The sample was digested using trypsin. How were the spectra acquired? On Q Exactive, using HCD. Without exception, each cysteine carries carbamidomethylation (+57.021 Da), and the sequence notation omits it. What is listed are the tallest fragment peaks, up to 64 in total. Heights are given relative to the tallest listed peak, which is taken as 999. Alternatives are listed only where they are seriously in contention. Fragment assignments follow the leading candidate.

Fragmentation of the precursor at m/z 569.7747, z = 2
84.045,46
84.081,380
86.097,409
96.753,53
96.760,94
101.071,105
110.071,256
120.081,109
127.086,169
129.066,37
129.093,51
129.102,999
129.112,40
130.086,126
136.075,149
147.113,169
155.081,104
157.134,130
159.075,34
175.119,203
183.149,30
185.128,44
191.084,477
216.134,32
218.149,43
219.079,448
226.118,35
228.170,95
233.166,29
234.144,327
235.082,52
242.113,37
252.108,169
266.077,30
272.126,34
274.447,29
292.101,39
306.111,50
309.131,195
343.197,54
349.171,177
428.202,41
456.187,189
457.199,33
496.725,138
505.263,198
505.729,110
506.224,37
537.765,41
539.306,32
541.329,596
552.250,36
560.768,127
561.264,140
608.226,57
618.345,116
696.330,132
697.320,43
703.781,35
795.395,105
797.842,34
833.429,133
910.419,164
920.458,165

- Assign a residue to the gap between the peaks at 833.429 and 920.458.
  The residue mass of serine (S) is 87.032, which matches the gap of 87.029.

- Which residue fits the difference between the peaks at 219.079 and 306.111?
  Taking the difference yields 87.032, in agreement with serine (S), residue mass 87.032.

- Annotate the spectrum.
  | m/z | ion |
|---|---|
| 147.113 | y1 +K |
| 234.144 | y2 +S |
| 349.171 | y3 +D |
| 505.263 | y5 +GV |
| 618.345 | y6 +L |
| 833.429 | y8 +SQ |
| 920.458 | y9 +S |
| 219.079 | b2 +M[Oxidation]A |
| 306.111 | b3 +S |
| 129.102 | y1-H2O |
| 130.086 | y1-NH3 |
| 216.134 | y2-H2O |
| 155.081 | b2-CH4SO |
| 242.113 | b3-CH4SO |
| 191.084 | a2 |
| 560.768 | parent-H2O++ |
| 561.264 | parent-NH3++ |
| 84.045 | imm Q-NH3 |
| 84.081 | imm K-NH3 |
| 86.097 | imm L/I |
| 101.071 | imm Q |

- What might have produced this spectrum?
  M[Oxidation]ASSQLGVDSK
Est. probability: 99%
Not ruled out: none

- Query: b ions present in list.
  b2 and b3.

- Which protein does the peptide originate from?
  Eukaryotic translation initiation factor 3 subunit G (TRIADDRAFT_63662, B3RPB6, Trichoplax adhaerens), residues 179 to 189.

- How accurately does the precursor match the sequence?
  Theoretical m/z 569.7741; mass error +1.1 ppm.